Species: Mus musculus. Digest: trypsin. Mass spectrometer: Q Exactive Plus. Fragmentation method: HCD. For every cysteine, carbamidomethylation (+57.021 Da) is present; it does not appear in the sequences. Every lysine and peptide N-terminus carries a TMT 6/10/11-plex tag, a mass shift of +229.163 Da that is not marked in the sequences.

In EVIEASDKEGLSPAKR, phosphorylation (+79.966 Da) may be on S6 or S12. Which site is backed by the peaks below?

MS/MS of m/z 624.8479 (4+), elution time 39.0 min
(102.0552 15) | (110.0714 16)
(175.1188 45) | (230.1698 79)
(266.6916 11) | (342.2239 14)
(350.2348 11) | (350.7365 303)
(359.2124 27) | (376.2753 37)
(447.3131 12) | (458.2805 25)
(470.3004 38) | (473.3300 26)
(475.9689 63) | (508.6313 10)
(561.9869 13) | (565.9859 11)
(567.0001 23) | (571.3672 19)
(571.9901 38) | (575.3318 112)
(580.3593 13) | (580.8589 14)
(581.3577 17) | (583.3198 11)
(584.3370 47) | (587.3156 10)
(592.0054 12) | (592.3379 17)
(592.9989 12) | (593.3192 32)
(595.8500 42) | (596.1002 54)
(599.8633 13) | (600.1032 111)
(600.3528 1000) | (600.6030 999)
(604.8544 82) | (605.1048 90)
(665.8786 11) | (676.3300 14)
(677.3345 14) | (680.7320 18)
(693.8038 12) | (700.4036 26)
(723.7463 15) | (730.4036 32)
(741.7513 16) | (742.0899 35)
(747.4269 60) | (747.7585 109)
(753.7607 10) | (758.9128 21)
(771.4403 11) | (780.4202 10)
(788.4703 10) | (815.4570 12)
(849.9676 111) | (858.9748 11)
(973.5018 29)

Ion evidence (b(9)++ at 730.4036, b(10)++ at 758.9128 and b(7)+ at 973.5018) fits S12, not S6. The location is S12: EVIEASDKEGLS(+79.97)PAKR.

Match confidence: very high
Ion assignments: 102.0552 immonium E | 175.1188 y(1)+ | 230.1698 intact tag | 266.6916 y(2)++ | 342.2239 y(4)-NH3++ | 350.7365 y(4)++ | 359.2124 b(1)+ | 458.2805 b(2)+ | 470.3004 y(7)-H3PO4++ | 508.6313 y(9)+++ | 571.3672 b(3)+ | 600.3528 p-H3PO4++++ | 600.6030 p-H3PO4++++ M+1 | 665.8786 b(8)++ | 700.4036 b(4)+ | 730.4036 b(9)++ | 758.9128 b(10)++ | 771.4403 b(5)+ | 815.4570 b(11)++ | 849.9676 b(12)-H3PO4++ | 973.5018 b(7)+